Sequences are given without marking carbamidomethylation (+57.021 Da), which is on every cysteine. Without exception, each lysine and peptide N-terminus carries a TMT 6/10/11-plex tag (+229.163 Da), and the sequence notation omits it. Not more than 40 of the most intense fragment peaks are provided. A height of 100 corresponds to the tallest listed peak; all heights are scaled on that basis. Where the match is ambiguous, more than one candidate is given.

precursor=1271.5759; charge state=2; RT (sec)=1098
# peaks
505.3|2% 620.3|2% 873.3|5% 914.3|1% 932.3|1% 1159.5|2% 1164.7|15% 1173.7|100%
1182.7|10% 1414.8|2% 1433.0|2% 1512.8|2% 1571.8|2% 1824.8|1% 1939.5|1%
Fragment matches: y2+ 505.3 | y3+ 620.3 | b5+ 873.3 | b8+ 1512.8 | y6-H3PO4+ 932.3 | y9-H3PO4+ 1571.8 | b8-H3PO4+ 1414.8 | b11-H3PO4+ 1824.8
Call: WGREDKS[+79.9663]DQS[+79.9663]DDEK (strong, 90%)
Calculated mass: 2541.1394 Da; Share of listed intensity explained: 11%; Measured neutral mass: 2541.137 Da

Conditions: The biological source of the sample is Homo sapiens. Nuclear/cytosolic fractionation; LysC/trypsin digestion, TMT labelling and pooling, Fe-NTA phosphopeptide enrichment, high-pH reversed-phase fractionation (6 fractions); nanoLC on Accucore150 C18, Orbitrap Fusion Lumos, SPS-MS3 TMT. Recorded for this sample: strain: HEK293T; material: cells; extract: phosphopeptide enrichment (Fe-NTA); fraction: 5. The proteins had been digested by trypsin. Recorded with CID fragmentation (instrument: Orbitrap Fusion Lumos). Fragment m/z values are accurate only to about 0.5.